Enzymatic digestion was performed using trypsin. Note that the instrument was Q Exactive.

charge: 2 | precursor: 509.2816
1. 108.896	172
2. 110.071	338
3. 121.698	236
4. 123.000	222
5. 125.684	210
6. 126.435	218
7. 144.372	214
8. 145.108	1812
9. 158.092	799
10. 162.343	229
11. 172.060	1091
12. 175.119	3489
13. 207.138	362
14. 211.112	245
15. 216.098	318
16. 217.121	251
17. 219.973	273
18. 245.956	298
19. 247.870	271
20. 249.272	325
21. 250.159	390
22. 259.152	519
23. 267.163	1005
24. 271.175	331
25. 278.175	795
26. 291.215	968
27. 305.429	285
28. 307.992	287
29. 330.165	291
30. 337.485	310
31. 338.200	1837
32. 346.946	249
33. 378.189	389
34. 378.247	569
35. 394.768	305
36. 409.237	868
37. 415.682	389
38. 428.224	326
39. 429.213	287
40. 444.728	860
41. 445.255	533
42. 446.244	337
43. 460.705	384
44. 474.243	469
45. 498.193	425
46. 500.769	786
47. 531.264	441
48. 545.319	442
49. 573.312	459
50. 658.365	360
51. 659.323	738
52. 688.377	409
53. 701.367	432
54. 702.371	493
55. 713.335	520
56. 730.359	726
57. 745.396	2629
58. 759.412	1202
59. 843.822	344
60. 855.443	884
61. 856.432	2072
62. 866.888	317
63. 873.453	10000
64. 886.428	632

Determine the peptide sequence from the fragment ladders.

For the precursor at m/z 509.2816 in charge state 2+, the neutral mass is 1016.549 Da.

Stepping through the y ions from the C-terminus, beginning from water plus a proton (19.018):
y1 175.119: +156.101 = R
y? 445.255: +270.136 = a gap consistent with N + R
y? 658.365: +213.110 = a gap consistent with G + R, or N + V
y? 759.412: +101.047 = T
The gap from the last y ion to the whole peptide (MH+) is 258.14, which corresponds to N with the terminal +144.10

The b series goes from the N-terminus, and its starting value is a proton (1.007):
b1 259.152: +258.145 = N with the terminal +144.10
b3 474.243: +215.091 = a gap consistent with N + T, or Q + S
b4 573.312: +99.069 = V
b5 701.367: +128.055 = Q
Remaining mass between the last b ion and MH+ - H2O: 298.18 = an unread stretch

From b 474.243, y 658.365 and the neutral mass: 114.04 = N
From b 701.367, y 175.119 and the neutral mass: 142.08 = tentatively A + A

These singly charged ions give only part of the sequence: [iTRAQ4plex]-NTNVQ[142.08]R.

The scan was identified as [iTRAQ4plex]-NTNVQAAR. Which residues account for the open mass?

142.08 = AA (calculated 142.074)
The peptide's calculated mass is 1016.548 Da.

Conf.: 98%
Peak identities: 145.108 (cleaved tag), 158.092 (y1-NH3), 175.119 (y1), 259.152 (b1), 428.224 (y4-NH3), 445.255 (y4), 446.244 (a3), 474.243 (b3), 500.769 (precursor-NH3++), 545.319 (a4), 573.312 (b4), 658.365 (y6), 701.367 (b5), 759.412 (y7)